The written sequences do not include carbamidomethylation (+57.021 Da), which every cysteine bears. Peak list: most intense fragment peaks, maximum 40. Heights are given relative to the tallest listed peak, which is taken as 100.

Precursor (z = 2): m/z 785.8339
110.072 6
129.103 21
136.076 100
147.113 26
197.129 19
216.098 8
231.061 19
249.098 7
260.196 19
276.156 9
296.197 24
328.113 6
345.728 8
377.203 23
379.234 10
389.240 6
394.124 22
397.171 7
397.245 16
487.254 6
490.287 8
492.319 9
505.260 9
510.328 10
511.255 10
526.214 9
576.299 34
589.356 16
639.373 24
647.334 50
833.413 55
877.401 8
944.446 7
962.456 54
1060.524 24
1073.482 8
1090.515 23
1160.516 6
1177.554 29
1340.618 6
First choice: DDYSQEWAAQTEK 99%
Mods: none
Chemical formula: C67H95N17O27
Calculated mass: 1569.6583 Da
Matched intensity: 68%
Taxon: Homo sapiens
Precursor neutral mass: 1569.653 Da
What each peak is: y1-18 (129.103), imm Y (136.076), y1 (147.113), int SQ (216.098), b2 (231.061), y2 (276.156), y3 (377.203), b3 (394.124), y4-18 (487.254), y4 (505.260), y5 (576.299), y6 (647.334), y7 (833.413), y8-18 (944.446), y8 (962.456), y9-17 (1073.482), y9 (1090.515), y10-17 (1160.516), y10 (1177.554), y11 (1340.618)

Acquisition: This sample is of Homo sapiens origin. Sample details: run type: fraction series; strain: Hep3B; material: cells; health: hepatocellular carcinoma; method: Q Exactive, data-dependent LC-MS/MS; fraction: fraction 16. Fragmentation used: HCD.